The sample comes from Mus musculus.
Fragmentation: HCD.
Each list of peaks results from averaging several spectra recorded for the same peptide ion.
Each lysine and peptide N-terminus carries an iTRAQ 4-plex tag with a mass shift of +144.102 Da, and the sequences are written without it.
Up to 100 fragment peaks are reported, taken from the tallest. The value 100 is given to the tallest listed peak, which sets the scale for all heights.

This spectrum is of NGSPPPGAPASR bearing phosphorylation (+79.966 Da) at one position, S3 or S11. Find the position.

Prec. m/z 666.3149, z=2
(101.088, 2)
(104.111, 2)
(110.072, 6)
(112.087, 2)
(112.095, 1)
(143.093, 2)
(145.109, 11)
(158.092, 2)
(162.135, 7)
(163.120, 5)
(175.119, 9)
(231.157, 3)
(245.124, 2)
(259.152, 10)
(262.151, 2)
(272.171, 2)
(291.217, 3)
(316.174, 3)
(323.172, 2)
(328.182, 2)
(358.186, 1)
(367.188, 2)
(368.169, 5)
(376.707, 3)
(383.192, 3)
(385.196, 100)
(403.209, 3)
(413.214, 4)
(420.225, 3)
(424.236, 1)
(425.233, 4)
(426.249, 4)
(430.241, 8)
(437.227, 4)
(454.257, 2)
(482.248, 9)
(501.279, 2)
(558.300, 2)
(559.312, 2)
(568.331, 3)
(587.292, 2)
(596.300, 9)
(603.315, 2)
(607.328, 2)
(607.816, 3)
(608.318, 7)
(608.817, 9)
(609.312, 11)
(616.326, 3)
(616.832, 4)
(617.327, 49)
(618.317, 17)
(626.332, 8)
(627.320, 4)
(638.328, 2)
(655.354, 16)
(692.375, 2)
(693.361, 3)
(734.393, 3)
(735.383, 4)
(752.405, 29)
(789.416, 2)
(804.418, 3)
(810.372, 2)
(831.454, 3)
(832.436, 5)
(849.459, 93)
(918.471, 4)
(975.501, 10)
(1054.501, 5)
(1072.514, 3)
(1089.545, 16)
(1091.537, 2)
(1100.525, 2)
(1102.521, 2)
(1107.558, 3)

The observation of y7 at 655.354, y8 at 752.405 and y9 at 849.459 is consistent with S3 and inconsistent with S11. Site assignment: S3 (NGS(+79.97)PPPGAPASR).

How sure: 99%
Peak assignments: 112.087 (immonium R-NH3); 145.109 (cleaved tag); 158.092 (y1-NH3); 175.119 (y1); 231.157 (a1); 245.124 (y2-NH3); 259.152 (b1); 262.151 (y2); 316.174 (b2); 323.172 (int. PPGA); 328.182 (y7^2); 376.707 (y8^2); 385.196 (b3-H3PO4); 413.214 (y4-NH3); 420.225 (int. PPPGA); 425.233 (y9^2); 430.241 (y4); 482.248 (b4-H3PO4); 501.279 (y5); 558.300 (y6); 617.327 (precursor-H3PO4^2); 638.328 (y7-NH3); 655.354 (y7); 734.393 (y8-H2O); 735.383 (y8-NH3); 752.405 (y8); 804.418 (b8-H3PO4); 831.454 (y9-H2O); 832.436 (y9-NH3); 849.459 (y9); 918.471 (y10-H3PO4); 975.501 (y11-H3PO4)